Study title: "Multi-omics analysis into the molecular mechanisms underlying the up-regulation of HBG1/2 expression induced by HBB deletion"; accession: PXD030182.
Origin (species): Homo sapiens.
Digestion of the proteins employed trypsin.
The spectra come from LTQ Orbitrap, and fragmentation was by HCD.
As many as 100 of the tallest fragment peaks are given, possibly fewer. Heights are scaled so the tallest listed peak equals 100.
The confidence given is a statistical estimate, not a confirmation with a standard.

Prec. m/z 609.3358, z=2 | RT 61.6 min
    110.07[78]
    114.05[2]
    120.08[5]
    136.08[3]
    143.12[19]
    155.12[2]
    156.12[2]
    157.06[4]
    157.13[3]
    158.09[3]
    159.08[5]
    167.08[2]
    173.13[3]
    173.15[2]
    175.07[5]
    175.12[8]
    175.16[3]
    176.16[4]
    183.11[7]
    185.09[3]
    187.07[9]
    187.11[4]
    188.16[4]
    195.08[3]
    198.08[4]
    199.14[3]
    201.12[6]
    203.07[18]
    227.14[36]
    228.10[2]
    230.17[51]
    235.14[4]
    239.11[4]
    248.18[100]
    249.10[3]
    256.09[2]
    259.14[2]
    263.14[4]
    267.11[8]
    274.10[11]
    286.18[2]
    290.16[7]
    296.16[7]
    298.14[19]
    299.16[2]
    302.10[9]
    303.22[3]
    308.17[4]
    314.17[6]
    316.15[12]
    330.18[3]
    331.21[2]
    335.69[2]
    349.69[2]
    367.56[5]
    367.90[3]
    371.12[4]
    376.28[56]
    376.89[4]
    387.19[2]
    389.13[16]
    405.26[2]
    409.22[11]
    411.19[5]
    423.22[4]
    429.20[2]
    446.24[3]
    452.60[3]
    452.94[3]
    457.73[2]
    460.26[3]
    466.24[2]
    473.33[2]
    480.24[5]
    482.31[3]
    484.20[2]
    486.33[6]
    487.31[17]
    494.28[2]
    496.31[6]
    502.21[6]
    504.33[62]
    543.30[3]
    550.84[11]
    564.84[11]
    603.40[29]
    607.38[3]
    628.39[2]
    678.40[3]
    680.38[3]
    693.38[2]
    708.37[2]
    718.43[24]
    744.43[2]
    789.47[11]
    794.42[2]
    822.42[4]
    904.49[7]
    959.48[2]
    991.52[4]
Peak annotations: 376.28 = y1, 504.33 = y2, 603.40 = y3, 718.43 = y4, 789.47 = y5, 904.49 = y6, 991.52 = y7, 114.05 = b1, 227.14 = b2, 314.17 = b3, 429.20 = b4, 486.33 = y2-H2O, 487.31 = y2-NH3, 296.16 = b3-H2O, 411.19 = b4-H2O, 199.14 = a2, 286.18 = a3, 256.09 = int SDA-H2O, 274.10 = int SDA, 298.14 = int LSD-H2O, 302.10 = int DAD, 316.15 = int LSD, 387.19 = int LSDA, 389.13 = int SDAD, 230.17 = intact tag
Candidate: (ac)-ALSDADVQK(tmt) (prob. 99%)
Molecular formula: C49[13C]4H89N12[15N]O19
Mass error: +5.6 ppm
Cleavages seen: 8 of 8
From protein: V-type proton ATPase subunit E 1 (ATP6V1E1, P36543)
Protein positions: 2-10
Protein's organism: Homo sapiens
Measured neutral mass: 1216.657 Da